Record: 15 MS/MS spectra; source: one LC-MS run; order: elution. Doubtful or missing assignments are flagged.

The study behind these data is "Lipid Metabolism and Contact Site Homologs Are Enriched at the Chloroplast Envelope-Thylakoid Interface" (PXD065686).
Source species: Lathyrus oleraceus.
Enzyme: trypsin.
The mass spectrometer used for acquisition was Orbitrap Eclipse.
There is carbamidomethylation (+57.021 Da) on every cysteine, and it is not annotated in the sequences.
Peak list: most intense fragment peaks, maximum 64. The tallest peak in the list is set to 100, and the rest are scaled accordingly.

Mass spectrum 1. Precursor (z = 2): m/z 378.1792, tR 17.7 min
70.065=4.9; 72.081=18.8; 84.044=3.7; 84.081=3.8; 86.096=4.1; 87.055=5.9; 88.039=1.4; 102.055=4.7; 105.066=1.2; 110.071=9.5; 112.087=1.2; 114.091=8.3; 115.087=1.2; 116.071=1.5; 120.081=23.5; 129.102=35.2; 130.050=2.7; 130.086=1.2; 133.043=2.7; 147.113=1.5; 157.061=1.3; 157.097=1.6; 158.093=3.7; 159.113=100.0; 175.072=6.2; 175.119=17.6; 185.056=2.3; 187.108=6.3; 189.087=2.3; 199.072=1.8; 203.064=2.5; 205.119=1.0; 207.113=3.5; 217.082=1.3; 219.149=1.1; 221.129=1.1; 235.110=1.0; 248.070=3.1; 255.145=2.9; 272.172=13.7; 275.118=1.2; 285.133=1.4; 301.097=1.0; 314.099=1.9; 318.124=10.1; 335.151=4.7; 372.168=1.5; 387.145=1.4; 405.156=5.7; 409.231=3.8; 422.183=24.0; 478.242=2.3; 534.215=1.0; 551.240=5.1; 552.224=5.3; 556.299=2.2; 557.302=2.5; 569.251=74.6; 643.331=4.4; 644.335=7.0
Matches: unidentified

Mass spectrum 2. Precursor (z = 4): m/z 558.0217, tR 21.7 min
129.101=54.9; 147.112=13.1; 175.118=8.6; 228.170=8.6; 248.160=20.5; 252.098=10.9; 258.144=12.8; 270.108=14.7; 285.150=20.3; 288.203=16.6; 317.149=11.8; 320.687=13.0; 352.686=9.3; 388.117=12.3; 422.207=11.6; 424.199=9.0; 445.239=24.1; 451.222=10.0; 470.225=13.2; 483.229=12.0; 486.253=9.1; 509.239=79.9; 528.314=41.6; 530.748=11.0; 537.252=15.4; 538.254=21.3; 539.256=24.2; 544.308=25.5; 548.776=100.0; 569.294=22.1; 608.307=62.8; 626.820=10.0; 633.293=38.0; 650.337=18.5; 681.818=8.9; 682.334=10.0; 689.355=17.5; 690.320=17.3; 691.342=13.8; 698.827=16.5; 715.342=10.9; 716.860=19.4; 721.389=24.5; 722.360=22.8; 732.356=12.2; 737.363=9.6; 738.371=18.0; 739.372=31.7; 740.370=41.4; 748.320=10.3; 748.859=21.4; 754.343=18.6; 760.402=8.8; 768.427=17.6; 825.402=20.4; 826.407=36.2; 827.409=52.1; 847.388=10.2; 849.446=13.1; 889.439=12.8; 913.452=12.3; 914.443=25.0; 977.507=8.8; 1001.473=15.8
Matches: no peptide assigned

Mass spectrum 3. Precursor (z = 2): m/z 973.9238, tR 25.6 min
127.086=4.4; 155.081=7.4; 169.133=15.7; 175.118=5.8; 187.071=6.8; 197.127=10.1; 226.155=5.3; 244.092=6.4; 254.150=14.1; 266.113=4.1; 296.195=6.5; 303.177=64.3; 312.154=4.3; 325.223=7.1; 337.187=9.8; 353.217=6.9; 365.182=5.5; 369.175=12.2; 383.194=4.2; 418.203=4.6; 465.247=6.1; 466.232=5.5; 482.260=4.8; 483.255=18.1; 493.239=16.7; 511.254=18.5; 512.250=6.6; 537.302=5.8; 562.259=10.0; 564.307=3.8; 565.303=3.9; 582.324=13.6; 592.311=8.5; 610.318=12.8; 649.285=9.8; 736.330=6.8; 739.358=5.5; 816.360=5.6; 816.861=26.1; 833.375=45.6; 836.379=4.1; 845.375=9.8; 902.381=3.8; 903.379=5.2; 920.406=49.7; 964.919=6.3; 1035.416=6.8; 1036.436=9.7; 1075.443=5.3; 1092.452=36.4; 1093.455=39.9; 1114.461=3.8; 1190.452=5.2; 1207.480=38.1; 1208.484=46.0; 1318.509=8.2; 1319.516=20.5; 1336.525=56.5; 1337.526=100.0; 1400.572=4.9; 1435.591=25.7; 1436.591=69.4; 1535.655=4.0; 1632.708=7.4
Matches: no reliable match

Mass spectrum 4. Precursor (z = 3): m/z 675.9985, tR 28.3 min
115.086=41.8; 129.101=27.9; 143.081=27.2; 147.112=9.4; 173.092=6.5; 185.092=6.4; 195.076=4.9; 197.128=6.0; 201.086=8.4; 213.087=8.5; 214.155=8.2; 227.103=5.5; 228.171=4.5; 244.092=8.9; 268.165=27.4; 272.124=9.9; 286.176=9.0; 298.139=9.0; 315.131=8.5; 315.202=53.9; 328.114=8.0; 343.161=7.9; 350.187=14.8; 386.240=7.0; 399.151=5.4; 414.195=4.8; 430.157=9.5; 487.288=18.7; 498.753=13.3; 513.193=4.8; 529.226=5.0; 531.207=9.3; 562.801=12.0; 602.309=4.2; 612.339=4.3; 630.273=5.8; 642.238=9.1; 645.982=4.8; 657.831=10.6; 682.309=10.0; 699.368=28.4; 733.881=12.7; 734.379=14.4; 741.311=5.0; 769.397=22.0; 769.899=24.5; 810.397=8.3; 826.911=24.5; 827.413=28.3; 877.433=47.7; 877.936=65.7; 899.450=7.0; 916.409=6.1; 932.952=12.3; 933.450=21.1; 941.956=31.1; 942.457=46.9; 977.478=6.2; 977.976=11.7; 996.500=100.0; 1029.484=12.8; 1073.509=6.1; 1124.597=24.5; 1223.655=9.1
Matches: unknown
Seems to contain ions of: AAETDANEVKPEAPDTAPAK/3 at m/z 675.66, with b2 (143.081), y1 (147.112), b3 (272.124), y3 (315.202), y4 (386.240), y5 (487.288), y7 (699.368), y9 (899.450), y10 (996.500), b10 (1029.484), y11 (1124.597)

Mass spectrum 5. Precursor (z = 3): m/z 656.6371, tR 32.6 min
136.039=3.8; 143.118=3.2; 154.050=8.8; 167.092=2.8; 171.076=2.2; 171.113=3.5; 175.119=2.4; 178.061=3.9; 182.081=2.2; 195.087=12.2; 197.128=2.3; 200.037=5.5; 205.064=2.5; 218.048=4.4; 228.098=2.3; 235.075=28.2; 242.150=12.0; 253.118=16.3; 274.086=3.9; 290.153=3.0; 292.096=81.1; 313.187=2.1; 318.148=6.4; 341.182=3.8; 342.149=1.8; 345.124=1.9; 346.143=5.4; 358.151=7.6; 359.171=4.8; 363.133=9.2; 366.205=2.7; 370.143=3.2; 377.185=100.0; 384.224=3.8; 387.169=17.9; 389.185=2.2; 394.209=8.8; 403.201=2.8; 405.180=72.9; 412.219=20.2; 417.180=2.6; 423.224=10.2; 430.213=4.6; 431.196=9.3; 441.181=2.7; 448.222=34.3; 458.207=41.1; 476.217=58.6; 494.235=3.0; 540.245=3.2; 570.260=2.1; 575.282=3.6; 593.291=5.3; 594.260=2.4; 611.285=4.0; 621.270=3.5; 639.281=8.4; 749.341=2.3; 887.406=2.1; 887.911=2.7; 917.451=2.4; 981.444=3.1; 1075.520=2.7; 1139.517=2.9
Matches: no peptide assigned

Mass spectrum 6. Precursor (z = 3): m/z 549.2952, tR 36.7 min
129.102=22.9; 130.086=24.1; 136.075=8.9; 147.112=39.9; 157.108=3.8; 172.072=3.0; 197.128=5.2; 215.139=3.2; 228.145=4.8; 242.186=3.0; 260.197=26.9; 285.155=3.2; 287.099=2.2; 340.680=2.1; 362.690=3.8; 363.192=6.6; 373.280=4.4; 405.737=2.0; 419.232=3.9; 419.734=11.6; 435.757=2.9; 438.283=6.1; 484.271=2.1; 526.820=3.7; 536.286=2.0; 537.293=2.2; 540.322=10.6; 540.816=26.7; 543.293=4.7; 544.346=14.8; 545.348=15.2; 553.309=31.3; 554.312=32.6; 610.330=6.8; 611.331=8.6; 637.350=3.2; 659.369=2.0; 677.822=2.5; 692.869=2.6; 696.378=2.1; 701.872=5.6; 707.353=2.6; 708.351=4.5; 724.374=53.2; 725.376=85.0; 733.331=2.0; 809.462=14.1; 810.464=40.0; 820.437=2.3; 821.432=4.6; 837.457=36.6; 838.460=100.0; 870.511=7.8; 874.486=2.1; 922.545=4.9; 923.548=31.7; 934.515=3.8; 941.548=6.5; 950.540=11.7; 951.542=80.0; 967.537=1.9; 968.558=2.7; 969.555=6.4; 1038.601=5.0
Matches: no reliable match
Seems to contain ions of: RAPIDGNLLK/2 at m/z 548.83, with y1 (147.112), b2 (228.145), y2 (260.197), y3 (373.280), b4 (438.283), y5 (544.346), b5 (553.309), b6 (610.330), y6 (659.369), b7 (724.374), b8 (837.457), b9 (950.540)

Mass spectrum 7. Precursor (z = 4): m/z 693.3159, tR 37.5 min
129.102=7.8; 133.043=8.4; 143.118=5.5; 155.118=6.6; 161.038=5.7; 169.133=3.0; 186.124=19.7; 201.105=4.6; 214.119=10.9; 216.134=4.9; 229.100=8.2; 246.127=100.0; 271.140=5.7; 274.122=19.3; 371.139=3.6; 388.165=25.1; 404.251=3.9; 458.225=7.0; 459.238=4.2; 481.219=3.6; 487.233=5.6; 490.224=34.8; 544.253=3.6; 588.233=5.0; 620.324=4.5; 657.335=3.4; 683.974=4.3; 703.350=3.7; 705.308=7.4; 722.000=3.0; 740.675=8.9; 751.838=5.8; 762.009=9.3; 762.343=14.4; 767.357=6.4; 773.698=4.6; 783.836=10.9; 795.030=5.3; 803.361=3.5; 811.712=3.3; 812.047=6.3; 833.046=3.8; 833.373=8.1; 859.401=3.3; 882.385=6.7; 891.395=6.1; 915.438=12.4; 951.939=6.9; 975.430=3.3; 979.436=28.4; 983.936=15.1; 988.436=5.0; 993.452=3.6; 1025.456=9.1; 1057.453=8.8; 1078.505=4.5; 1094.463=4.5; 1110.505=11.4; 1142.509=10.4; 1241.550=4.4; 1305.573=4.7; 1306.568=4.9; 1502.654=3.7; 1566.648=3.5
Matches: none found

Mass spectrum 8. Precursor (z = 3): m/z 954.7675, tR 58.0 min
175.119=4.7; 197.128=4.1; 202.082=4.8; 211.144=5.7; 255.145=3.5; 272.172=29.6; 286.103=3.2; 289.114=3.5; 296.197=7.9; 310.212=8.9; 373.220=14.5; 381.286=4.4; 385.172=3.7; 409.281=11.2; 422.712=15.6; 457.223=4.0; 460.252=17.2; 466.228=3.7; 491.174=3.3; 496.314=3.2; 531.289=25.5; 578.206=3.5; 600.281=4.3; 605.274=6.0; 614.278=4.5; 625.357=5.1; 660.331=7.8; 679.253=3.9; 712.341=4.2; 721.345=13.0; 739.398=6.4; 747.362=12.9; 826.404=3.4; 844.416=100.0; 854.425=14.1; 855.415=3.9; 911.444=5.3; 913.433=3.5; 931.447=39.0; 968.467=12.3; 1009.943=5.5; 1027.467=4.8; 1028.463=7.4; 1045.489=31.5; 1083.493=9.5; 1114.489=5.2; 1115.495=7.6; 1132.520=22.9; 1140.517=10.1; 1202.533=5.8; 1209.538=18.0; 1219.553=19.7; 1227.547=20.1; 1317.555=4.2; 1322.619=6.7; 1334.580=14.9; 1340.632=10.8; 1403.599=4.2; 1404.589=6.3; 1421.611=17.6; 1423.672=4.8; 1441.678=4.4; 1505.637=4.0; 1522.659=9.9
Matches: unassigned

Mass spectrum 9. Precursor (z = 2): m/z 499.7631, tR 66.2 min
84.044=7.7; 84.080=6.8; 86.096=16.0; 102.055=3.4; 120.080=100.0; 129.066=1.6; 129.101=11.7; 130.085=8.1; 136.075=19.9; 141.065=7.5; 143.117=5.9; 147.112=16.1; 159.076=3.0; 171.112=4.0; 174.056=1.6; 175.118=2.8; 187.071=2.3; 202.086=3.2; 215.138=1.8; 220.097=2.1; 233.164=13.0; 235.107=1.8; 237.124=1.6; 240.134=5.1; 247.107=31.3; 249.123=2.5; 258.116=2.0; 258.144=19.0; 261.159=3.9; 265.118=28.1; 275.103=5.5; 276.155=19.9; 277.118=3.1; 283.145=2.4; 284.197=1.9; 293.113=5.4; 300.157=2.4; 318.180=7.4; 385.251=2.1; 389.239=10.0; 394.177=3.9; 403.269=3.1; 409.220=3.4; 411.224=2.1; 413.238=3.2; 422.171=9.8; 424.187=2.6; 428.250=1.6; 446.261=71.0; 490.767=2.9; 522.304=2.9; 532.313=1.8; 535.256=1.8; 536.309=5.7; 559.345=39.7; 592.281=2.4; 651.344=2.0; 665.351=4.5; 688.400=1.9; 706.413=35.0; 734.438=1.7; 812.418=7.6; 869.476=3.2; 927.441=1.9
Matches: none found

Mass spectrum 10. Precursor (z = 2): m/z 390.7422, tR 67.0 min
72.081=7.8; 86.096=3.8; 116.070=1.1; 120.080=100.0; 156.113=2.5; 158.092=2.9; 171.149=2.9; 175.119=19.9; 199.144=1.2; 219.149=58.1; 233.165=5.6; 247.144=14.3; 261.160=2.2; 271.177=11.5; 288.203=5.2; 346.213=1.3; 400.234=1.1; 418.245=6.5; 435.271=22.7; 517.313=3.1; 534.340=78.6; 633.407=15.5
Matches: no reliable match

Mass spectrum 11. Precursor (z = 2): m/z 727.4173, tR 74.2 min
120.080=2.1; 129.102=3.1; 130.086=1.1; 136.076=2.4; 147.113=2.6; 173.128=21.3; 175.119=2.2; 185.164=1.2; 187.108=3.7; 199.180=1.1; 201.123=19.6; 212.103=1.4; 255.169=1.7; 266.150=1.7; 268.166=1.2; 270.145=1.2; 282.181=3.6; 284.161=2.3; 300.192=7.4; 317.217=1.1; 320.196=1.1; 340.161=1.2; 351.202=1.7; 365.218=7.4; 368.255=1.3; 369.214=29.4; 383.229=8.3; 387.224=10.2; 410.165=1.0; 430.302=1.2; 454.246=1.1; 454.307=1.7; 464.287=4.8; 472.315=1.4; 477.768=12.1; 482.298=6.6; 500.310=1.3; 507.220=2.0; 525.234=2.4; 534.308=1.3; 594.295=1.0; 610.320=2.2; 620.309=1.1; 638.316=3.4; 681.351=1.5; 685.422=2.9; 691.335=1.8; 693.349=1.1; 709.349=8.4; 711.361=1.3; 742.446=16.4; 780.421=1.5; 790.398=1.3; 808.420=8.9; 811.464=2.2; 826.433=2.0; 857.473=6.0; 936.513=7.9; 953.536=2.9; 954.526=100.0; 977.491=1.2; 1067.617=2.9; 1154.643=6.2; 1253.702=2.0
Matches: unknown

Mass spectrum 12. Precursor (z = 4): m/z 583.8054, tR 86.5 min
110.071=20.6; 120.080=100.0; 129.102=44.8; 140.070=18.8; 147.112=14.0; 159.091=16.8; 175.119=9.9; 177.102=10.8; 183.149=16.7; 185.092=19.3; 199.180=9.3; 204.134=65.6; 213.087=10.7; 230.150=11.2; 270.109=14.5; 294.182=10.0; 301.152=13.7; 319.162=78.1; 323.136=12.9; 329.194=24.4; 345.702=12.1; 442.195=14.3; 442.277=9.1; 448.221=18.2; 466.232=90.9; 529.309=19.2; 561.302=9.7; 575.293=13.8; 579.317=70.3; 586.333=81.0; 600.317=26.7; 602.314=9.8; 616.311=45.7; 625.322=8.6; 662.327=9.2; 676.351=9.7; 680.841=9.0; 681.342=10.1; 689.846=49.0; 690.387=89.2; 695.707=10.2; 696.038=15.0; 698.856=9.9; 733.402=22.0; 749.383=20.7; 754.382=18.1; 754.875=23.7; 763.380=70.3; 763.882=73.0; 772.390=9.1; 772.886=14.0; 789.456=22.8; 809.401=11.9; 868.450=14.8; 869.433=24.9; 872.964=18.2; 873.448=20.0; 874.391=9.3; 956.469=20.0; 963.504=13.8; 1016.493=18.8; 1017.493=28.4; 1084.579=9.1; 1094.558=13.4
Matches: unidentified
Seems to contain ions of: KEWGVPGDFFGSLPGR/3 at m/z 583.63, with y1 (175.119), y3 (329.194), y4 (442.277), y5 (529.309), y6 (586.333), b5 (600.317), y7 (733.402)

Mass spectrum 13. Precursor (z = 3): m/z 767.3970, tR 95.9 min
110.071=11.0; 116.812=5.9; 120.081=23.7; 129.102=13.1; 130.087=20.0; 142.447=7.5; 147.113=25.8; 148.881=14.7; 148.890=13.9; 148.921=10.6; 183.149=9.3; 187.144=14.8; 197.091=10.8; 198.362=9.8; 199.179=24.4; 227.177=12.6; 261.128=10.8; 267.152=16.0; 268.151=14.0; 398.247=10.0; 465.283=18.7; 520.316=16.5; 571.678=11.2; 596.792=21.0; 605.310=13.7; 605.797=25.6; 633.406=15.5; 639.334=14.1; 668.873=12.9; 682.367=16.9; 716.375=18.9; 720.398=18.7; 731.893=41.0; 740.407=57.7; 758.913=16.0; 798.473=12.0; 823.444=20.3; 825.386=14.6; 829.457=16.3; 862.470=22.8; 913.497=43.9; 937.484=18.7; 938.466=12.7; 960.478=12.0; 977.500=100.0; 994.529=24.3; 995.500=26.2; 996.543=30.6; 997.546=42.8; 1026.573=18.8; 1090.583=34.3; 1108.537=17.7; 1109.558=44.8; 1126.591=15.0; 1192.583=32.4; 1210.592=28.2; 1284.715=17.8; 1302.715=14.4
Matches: unidentified
Seems to contain ions of: IITHPNFNGNTLDNDIM(ox)LIK/3 at m/z 767.06, with y1 (147.113), b2 (227.177), b4 (465.283), y4 (520.316), b7 (823.444), y7 (862.470), b8 (937.484), y8 (977.500), y9 (1090.583)

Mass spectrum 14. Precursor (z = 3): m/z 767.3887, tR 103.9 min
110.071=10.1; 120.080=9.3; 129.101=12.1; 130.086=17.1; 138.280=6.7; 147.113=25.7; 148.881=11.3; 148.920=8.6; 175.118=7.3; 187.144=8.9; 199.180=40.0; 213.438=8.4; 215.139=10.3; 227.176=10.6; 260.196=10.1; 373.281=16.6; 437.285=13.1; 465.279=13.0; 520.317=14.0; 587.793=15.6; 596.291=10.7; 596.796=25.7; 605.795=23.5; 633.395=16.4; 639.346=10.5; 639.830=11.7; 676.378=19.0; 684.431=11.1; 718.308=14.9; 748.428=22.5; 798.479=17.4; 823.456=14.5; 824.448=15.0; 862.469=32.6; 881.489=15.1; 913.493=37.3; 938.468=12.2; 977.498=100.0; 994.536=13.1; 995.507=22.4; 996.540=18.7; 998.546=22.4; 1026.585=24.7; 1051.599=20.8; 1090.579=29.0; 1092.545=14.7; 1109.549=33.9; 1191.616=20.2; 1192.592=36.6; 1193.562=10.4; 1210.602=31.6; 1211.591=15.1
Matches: none found
Seems to contain ions of: IITHPNFNGNTLDNDIM(ox)LIK/3 at m/z 767.06, with y1 (147.113), b2 (227.176), y2 (260.196), y3 (373.281), b4 (465.279), y4 (520.317), b6 (676.378), y6 (748.428), y7 (862.469), y8 (977.498), y9 (1090.579)

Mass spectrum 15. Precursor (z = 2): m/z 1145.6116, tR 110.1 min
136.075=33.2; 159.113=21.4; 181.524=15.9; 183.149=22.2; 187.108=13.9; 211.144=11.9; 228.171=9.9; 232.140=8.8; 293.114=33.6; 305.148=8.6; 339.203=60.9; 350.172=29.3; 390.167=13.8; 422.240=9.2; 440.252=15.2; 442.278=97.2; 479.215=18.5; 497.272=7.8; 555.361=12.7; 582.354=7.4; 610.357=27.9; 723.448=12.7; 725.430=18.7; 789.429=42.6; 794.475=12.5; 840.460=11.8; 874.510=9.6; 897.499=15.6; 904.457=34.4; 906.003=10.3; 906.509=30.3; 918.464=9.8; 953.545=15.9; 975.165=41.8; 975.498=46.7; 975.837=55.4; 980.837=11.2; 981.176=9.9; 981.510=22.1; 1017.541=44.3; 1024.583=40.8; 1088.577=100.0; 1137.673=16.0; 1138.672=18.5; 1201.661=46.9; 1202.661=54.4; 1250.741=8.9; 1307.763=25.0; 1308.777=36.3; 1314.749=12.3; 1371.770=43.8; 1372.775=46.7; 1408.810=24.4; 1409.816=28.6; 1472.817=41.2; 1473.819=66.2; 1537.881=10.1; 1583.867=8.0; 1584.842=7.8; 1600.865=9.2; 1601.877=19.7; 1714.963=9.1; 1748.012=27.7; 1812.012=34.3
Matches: no reliable match
Seems to contain ions of: SVYEPLQTGLIAIDSM(ox)IPIGR/2 at m/z 1145.11, with b2 (187.108), y2 (232.140), b3 (350.172), y4 (442.278), b4 (479.215), y5 (555.361), y7 (789.429), y8 (904.457), y9 (1017.541), y10 (1088.577), y11 (1201.661), y12 (1314.749), y13 (1371.770), y14 (1472.817), y15 (1600.865)